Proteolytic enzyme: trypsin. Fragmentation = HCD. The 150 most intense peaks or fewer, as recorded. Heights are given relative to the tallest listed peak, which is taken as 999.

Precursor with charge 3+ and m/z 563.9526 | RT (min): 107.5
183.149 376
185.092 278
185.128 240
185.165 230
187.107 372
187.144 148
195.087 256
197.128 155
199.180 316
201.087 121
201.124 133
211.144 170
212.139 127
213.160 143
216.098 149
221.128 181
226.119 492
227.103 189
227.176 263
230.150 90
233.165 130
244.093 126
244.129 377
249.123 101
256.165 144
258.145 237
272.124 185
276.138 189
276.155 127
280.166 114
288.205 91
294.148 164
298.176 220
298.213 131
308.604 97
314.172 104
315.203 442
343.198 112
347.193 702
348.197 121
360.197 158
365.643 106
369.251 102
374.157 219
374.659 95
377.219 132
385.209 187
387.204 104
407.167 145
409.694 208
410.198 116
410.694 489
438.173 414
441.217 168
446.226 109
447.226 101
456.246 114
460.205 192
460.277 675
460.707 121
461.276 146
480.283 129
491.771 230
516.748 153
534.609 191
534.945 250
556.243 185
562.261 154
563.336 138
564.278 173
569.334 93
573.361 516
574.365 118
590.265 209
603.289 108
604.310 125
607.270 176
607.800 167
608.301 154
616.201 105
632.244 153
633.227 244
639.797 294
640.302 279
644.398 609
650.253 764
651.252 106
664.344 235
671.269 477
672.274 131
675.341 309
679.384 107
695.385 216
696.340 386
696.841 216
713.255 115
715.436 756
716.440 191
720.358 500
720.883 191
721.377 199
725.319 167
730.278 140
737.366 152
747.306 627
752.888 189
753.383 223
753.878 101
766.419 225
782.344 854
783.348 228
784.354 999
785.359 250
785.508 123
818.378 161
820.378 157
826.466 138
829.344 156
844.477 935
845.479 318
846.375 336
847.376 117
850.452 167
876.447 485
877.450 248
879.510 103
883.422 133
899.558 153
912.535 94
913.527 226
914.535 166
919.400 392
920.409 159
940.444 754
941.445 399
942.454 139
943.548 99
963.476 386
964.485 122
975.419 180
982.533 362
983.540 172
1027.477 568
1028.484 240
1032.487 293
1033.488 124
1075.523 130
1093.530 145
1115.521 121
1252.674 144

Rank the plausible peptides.
NEGHPDPVEAALLAEK (prob. 0.99)

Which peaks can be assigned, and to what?
- y8, 844.477
- b6, 650.253
- y7, 715.436
- y3, 347.193
- y4, 460.277
- b7, 747.306
- y6, 644.398
- y5, 573.361
- b4, 438.173
- b8, 846.375
- y8 13C, 845.479
- b6-NH3, 633.227
- y2-H2O, 258.145
- b7++, 374.157
- y7 13C, 716.440
- internal EAAL, 385.209
- internal EAA, 272.124
- b9, 975.419
- a8, 818.378
- b8-NH3, 829.344
- b6-H2O, 632.244
- a2, 216.098
- y4 13C, 461.276
- internal GHPD, 407.167
- internal AAL, 256.165
- y12, 1252.674
- b7-NH3, 730.278
- y8-H2O, 826.466
- internal ALL, 298.213
- y2, 276.155
- b2, 244.093
- y3 13C, 348.197
- y5 13C, 574.365
- b8 13C, 847.376
- b7-NH3++, 365.643
- b6 13C, 651.252
- internal LAE, 314.172
- internal AALL, 369.251
- y9, 943.548
- b7++ 13C, 374.659

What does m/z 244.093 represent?
Ion: b2. m/z: 244.093. Corresponds to the first 2 residues (NE), charge 1+.